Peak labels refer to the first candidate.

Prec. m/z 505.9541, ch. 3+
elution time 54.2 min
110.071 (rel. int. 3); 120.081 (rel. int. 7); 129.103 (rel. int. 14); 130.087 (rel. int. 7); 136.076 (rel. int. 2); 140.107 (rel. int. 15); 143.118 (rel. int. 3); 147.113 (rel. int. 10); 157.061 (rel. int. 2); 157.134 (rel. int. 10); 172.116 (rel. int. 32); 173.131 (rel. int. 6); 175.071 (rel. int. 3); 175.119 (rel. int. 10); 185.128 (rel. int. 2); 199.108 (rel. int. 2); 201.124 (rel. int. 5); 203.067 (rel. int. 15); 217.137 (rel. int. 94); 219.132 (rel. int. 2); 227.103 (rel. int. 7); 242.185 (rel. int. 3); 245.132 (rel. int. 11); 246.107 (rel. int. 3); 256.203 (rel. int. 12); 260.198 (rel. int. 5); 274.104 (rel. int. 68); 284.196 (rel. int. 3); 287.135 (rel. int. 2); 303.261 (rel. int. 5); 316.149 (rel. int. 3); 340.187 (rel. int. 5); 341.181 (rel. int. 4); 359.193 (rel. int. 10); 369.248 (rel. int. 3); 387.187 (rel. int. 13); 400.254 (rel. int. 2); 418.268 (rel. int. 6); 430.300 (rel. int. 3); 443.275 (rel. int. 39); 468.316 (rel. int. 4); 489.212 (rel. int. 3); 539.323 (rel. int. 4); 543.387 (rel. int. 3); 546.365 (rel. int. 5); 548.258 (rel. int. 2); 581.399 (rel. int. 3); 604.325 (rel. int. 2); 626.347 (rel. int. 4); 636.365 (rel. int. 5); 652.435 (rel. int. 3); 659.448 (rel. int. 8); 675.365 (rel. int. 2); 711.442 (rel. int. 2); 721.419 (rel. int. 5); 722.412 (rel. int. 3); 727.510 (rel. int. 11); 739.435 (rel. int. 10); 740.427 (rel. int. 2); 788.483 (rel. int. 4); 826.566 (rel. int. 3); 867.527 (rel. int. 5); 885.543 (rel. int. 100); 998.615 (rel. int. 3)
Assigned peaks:
129.103	y1-H2O
130.087	y1-NH3
147.113	y1
157.134	int. AI-CO
175.071	int. SD-CO
185.128	int. AI
199.108	int. PE-CO
201.124	y4-NH3 2+
203.067	int. SD
217.137	a2
227.103	int. PE
242.185	y2-H2O
245.132	b2
260.198	y2
274.104	int. SDA
316.149	int. ISD
340.187	int. IPE
387.187	int. ISDA
400.254	y4-H2O
418.268	y4
443.275	y8 2+
539.323	int. PELKA
546.365	y5
636.365	y12 2+
659.448	y6
788.483	y7
867.527	y8-H2O
885.543	y8
Best hit: MISDAIPELKASIK, confident, 99%
Precursor mass error: +1.7 ppm; Cleavages seen: 8 of 13; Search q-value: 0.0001; From protein: Malate dehydrogenase, mitochondrial (MDH2, P40926); Location: 315-328; Species: Homo sapiens

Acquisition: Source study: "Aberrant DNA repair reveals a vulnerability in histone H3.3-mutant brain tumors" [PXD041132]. Sample: Homo sapiens. Sample conditions: strain: U2OS; material: cells (histone gel bands from total extract). Cleavage enzyme: trypsin. These are HCD spectra acquired on Q Exactive HF.